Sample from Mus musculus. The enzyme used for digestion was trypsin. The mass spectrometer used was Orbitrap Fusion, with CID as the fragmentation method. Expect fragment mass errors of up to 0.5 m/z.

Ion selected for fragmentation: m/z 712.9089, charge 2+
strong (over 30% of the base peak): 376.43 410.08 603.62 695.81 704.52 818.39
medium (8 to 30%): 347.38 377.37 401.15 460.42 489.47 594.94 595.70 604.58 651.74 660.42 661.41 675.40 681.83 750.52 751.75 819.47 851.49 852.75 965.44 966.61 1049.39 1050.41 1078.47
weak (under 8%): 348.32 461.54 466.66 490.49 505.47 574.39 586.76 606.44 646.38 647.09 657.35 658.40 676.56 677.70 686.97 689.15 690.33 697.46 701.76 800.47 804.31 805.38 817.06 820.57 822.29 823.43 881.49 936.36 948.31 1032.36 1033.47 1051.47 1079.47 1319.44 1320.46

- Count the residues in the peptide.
  The peptide is 10 residues long.

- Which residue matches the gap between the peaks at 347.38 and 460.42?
  They sit 113.04 apart, and that matches leucine or isoleucine (L/I) (residue mass 113.08).

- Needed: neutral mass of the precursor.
  1423.803 Da, where the mass equals 2 times (m/z − 1.00728).

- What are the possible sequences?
  AFQINTFNLK(tmt)
Probability: 99%
Close rivals: -

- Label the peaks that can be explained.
  376.43 [y1] | 603.62 [y3] | 604.58 [y3+i] | 750.52 [y4] | 965.44 [y6] | 347.38 [b3] | 1049.39 [b9] | 489.47 [y2] | 851.49 [y5] | 675.40 [b6] | 377.37 [y1+i] | 460.42 [b4] | 594.94 [y8-18(2+)] | 1078.47 [y7] | 805.38 [b7-17] | 574.39 [b5] | 677.70 [y9(2+)] | 676.56 [b6+i] | 658.40 [b6-17] | 461.54 [b4+i] | 657.35 [b6-18] | 490.49 [y2+i] | 936.36 [b8]